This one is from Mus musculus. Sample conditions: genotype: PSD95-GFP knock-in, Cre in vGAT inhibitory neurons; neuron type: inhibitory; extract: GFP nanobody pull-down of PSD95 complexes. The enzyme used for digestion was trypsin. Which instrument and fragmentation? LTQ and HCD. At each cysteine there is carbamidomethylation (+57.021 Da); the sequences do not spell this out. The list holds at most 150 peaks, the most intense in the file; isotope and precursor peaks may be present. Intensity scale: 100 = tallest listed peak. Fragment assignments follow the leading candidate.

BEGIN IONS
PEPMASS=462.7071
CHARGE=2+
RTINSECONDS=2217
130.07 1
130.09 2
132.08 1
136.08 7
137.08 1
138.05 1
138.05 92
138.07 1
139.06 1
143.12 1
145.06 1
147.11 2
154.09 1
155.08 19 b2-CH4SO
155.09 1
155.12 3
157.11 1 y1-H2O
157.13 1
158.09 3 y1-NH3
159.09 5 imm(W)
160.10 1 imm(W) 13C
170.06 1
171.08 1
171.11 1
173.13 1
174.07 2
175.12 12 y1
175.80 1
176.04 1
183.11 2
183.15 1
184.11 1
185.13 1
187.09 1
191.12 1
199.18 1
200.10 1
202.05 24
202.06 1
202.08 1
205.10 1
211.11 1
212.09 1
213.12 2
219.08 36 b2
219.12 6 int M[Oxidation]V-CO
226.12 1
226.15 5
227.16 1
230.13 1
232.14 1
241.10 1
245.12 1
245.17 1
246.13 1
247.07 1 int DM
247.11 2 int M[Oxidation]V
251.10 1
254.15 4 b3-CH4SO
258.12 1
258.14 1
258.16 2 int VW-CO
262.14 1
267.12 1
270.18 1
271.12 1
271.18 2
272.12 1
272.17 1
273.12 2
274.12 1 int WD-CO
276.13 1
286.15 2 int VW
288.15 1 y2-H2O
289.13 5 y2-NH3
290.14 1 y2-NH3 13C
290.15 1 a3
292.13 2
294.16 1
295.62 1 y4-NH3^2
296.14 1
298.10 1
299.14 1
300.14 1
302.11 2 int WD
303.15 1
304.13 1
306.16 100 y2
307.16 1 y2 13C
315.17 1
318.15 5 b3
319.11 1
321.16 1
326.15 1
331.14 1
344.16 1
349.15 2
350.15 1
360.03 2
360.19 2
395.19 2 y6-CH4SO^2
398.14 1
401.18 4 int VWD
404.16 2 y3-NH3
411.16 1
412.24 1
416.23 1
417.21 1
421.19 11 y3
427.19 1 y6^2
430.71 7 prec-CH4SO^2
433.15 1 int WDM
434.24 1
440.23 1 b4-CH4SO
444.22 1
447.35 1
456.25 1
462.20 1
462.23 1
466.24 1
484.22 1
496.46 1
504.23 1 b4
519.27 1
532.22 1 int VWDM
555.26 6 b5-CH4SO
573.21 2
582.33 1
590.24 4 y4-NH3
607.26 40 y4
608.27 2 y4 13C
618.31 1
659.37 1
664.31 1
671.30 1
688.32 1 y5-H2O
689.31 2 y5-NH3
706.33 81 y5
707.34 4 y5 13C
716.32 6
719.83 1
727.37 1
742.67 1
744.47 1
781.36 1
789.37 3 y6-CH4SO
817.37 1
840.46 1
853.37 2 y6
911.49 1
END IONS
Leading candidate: AM[Oxidation]VWDMR (0.99)
Formula: C39H61N11O11S2; Mass error: +0.3 ppm; Share of listed intensity explained: 63%; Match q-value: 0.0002; Observed mass: 923.400 Da; Residues whose order the peaks leave open: none